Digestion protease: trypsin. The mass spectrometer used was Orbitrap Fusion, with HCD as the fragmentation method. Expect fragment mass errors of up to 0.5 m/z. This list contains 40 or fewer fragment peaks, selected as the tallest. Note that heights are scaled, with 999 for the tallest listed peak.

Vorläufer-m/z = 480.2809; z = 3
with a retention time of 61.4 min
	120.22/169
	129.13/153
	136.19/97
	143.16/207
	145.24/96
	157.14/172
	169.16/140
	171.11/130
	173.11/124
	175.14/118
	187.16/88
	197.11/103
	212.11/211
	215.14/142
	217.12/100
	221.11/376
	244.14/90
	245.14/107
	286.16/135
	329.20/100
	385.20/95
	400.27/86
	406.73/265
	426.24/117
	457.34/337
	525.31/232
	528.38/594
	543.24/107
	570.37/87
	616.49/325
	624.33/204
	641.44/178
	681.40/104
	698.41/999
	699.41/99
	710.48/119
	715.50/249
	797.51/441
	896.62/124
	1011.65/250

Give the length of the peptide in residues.
15 residues.

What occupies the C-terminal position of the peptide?
Residue: lysine (K).

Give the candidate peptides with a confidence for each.
VGTAVDVVGLAGRPK (99%)

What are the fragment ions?
129.13 a2 or y1-18; 157.14 b2; 244.14 y2; 329.20 b4; 400.27 y3; 457.34 y4; 525.31 b6-18; 528.38 y5; 543.24 b6; 624.33 b7-18 or y6-17; 641.44 y6; 681.40 y7-17; 698.41 y7; 699.41 y7 iso1; 797.51 y8; 896.62 y9; 1011.65 y10

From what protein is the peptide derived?
26S proteasome non-ATPase regulatory subunit 2 homolog (AB1Y20_005134, A0AB34J3F8), residues 848 to 862.

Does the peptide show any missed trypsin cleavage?
Missed cleavages: none.

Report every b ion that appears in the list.
b2, b4 and b6.

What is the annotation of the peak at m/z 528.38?
The ion y5 gives the peak at m/z 528.38; it corresponds to the last 5 residues (AGRPK), charge 1+.